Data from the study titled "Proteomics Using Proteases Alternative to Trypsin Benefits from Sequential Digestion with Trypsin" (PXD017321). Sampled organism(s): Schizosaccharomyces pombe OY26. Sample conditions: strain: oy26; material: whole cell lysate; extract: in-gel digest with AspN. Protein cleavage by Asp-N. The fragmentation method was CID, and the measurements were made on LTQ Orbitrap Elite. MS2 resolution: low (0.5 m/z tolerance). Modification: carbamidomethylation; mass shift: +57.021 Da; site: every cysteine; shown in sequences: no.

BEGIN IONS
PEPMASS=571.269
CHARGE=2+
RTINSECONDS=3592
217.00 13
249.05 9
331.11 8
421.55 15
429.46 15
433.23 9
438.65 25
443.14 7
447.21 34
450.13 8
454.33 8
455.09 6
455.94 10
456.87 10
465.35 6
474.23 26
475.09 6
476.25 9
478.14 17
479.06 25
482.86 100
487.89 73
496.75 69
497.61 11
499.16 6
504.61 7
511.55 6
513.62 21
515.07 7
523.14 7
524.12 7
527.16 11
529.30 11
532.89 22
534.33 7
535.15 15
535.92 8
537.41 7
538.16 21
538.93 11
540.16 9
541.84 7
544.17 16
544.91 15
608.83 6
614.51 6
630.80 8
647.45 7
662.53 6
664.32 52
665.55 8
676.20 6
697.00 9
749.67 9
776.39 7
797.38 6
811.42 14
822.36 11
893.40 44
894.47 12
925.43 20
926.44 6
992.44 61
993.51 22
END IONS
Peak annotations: b2 217.00 | y2 249.05 | b3 331.11 | b8^2+ 447.21 | a4 450.13 | y4 476.25 | b4 478.14 | b9^2+ 496.75 | y6 664.32 | y7 811.42 | b7 822.36 | b8 893.40 | b8 isotope 894.47 | y8 925.43 | y8 isotope 926.44 | b9 992.44 | b9 isotope 993.51
Interpretation: SENFTSRAVM (0.99)
Modified residues: none; Intensity explained: 39%; Bonds covered: 7 of 9; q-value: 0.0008; Observed mass: 1140.523 Da; Cleavage: one end was not made by the enzyme